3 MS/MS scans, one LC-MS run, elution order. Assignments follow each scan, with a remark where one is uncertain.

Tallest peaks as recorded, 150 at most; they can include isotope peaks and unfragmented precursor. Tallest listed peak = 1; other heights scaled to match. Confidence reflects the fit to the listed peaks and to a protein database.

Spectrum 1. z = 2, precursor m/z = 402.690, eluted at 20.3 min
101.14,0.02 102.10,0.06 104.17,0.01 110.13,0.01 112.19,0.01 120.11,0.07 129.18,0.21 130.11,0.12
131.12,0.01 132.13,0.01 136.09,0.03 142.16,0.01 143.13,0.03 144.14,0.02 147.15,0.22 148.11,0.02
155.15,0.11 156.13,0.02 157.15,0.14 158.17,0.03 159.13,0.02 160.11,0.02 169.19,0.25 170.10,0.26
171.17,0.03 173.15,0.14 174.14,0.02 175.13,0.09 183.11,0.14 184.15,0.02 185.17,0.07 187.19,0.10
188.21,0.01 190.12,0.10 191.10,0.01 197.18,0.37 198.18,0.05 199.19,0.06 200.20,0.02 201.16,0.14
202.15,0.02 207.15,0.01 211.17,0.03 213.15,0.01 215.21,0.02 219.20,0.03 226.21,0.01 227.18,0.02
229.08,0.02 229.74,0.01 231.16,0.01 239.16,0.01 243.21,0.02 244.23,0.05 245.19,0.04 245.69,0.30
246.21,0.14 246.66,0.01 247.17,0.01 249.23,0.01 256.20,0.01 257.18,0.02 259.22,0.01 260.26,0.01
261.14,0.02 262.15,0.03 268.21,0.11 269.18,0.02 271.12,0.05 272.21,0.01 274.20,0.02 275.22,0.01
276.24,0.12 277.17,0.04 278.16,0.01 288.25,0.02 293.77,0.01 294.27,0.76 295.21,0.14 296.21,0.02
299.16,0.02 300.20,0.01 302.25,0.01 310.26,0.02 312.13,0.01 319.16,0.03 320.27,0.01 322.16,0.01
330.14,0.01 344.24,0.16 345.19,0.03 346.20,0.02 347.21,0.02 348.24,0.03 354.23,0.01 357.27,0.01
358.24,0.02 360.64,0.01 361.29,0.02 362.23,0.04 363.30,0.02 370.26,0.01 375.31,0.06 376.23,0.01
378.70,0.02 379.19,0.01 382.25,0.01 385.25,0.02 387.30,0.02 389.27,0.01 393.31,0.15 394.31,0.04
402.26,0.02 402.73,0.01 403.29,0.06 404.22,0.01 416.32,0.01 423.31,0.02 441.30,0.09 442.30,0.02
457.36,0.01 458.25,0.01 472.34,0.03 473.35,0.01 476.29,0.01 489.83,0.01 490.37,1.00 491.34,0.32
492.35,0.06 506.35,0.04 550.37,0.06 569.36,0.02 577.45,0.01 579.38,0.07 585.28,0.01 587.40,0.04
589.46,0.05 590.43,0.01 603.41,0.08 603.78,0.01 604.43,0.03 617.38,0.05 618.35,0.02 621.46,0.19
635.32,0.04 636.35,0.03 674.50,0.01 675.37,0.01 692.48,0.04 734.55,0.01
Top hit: none found

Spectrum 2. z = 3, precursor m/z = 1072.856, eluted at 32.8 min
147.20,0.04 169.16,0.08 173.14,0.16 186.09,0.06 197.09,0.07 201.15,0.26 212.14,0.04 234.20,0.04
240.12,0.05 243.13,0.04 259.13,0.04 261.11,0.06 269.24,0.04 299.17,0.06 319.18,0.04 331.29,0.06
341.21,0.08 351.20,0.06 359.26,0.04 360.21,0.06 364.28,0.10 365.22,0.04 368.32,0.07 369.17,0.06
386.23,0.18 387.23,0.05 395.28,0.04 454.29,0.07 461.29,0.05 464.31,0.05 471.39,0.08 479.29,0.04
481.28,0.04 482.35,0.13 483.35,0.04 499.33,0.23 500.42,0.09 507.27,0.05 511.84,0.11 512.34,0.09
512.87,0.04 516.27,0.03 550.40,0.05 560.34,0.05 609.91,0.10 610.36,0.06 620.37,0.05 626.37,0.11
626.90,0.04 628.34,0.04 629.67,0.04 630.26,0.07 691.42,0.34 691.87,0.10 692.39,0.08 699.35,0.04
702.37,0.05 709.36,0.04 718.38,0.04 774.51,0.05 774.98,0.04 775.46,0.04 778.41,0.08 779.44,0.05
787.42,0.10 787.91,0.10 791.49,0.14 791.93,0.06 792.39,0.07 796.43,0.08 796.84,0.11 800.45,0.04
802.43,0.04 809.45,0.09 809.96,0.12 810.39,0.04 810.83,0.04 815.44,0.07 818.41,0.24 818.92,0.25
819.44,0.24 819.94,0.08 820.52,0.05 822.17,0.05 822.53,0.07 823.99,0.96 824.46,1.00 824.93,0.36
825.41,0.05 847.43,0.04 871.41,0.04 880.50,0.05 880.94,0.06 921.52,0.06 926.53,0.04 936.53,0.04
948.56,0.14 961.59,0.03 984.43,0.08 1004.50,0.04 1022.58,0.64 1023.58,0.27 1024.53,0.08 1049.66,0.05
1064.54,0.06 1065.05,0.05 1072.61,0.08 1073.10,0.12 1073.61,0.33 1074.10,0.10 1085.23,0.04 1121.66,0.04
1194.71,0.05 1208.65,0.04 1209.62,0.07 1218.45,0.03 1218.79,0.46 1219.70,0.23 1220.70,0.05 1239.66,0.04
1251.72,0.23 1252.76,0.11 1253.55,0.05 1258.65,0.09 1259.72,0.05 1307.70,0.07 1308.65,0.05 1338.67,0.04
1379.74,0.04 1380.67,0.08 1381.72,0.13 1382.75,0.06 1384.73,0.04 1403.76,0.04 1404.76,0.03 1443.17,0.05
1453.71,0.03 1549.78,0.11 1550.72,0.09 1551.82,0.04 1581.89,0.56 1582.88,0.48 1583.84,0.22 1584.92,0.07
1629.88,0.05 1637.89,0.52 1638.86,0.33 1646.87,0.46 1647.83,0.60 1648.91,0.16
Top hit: unidentified

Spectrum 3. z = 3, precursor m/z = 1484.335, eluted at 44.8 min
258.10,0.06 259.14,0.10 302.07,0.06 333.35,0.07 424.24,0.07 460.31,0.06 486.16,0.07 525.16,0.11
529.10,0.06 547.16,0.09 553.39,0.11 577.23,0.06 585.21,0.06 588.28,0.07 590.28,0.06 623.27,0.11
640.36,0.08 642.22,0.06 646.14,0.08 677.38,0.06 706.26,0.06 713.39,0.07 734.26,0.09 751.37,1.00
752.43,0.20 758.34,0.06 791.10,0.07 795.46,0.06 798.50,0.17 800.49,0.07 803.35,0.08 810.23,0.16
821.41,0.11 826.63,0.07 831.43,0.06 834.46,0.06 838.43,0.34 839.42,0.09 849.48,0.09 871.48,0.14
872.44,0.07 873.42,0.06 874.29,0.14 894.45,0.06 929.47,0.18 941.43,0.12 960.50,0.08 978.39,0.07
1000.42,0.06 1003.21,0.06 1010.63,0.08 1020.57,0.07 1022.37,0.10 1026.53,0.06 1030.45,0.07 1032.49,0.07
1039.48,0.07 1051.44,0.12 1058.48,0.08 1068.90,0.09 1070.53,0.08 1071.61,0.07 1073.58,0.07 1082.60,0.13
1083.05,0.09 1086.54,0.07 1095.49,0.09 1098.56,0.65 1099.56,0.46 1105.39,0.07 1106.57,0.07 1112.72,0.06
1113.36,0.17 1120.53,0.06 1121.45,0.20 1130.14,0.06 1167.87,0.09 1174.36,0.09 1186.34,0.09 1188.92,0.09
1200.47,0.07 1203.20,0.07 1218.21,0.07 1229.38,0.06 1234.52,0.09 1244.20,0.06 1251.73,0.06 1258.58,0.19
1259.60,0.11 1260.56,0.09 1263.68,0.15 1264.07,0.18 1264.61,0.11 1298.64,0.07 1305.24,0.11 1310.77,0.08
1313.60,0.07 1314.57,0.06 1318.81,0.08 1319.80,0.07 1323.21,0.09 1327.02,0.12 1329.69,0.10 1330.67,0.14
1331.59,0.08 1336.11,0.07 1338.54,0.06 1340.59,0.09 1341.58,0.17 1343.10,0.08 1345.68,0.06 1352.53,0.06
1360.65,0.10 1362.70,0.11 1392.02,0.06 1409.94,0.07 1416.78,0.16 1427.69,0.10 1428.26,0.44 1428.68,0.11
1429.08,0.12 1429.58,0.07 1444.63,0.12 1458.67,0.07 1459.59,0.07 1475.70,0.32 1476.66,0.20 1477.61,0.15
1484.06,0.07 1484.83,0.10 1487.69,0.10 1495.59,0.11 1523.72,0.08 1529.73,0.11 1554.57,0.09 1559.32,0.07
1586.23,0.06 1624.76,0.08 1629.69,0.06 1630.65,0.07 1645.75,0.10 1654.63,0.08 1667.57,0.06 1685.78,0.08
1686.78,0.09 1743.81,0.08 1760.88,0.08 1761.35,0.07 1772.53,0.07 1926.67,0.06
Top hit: unassigned

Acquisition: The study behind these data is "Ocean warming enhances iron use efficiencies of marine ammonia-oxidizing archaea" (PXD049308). Sample from Nitrosopumilus maritimus SCM1. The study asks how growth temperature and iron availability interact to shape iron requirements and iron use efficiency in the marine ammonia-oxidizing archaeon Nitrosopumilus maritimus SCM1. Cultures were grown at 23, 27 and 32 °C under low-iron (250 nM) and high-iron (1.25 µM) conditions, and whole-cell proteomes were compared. Sample details: strain: SCM1; material: whole cells; medium: trace metal clean medium with 1 mM ammonia. Digestion was done with trypsin. The instrument was Orbitrap Fusion. Low-resolution MS/MS; allow 0.5 m/z on fragment masses.